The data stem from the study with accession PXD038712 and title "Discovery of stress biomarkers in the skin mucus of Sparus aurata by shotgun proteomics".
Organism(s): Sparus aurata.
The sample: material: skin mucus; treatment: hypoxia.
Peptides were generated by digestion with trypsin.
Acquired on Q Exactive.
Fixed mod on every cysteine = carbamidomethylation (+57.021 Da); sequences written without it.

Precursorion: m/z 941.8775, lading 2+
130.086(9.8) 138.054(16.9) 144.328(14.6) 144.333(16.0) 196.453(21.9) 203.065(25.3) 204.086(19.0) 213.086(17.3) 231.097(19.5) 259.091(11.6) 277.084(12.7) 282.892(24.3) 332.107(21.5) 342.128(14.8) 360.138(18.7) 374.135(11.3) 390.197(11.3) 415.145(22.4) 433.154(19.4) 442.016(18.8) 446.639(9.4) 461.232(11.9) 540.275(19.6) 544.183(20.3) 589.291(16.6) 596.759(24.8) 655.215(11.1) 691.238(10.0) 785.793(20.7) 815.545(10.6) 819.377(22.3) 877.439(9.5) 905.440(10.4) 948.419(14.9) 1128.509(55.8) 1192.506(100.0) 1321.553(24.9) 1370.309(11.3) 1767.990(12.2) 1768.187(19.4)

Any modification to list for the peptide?
Yes; oxidation on M8.

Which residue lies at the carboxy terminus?
It is lysine (K).

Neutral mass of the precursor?
1881.740 Da, from (m/z − 1.00728) × 2.

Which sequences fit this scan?
SDETEEPM(ox)ETEQANEK - 99%

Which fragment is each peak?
[(390.197, "y3"), (461.232, "y4"), (589.291, "y5"), (819.377, "y7"), (948.419, "y8"), (1192.506, "y10"), (596.759, "y10^2"), (1321.553, "y11"), (203.065, "b2"), (332.107, "b3"), (433.154, "b4"), (691.238, "b6"), (130.086, "y1-17"), (1128.509, "y10-64"), (415.145, "b4-18"), (544.183, "b5-18"), (213.086, "internal-ET-18"), (231.097, "internal-ET"), (259.091, "internal-EE"), (277.084, "internal-M(ox)E"), (342.128, "internal-ETE-18"), (360.138, "internal-ETE"), (374.135, "internal-EPM(ox)")]

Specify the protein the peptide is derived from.
Heat shock protein 4b (HSPA4, A0A671WZR4), residues 503 to 518.

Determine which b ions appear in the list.
b2, b3, b4 and b6.